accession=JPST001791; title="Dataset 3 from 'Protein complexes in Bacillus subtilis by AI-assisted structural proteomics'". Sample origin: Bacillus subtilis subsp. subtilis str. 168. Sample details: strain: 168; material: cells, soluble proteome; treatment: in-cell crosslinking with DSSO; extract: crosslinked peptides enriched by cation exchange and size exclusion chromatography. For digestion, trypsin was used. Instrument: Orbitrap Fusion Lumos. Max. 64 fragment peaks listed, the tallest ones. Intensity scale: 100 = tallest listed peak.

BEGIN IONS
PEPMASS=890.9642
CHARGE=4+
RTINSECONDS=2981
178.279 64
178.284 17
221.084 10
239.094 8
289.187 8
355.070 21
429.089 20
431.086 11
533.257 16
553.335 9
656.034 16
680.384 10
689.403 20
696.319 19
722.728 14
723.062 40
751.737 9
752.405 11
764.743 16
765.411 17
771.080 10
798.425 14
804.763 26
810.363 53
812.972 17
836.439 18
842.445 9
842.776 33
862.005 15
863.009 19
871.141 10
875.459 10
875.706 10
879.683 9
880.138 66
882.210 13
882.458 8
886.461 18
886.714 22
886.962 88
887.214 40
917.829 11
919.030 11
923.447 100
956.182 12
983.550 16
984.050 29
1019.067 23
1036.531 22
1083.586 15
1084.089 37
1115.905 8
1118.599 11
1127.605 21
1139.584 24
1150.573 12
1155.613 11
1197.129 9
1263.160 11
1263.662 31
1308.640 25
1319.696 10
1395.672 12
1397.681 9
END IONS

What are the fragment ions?
289.19  y3
533.26  y5
553.34  b5
656.03  b18+++
689.40  b12++
696.32  y6
722.73  b20+++
751.74  b21+++
810.36  y7
842.45  b24+++
862.01  b15++
880.14  b25+++
886.46  prec-H2O++++
886.71  prec-NH3++++
886.96  prec-NH3++++ 13C
887.21  prec-NH3++++ 13C2
917.83  b26+++
919.03  b17++
923.45  y8
983.55  b18++
984.05  b18++ 13C
1019.07  b19++
1036.53  y9
1083.59  b20++
1084.09  b20++ 13C
1118.60  b21-NH3++
1150.57  y10
1155.61  b22++
1197.13  b23-H2O++
1263.16  b24++
1263.66  b24++ 13C
1308.64  y12
1319.70  b25++
1395.67  y13

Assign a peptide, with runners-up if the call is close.
  IPVDKLPHLQHVFVVGGEAESGTNIINYDEAAK: 0.99

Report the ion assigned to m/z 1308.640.
At m/z 1308.640: y12, corresponding to the last 12 residues (GTNIINYDEAAK), charge 1+.

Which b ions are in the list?
b5, b12, b15, b17, b18, b19, b20, b21, b22, b24, b25 and b26.

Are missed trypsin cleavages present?
Total missed: 1 (after K5).

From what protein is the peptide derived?
Acetyl-coenzyme A synthetase (acsA, P39062), residues 160 to 192.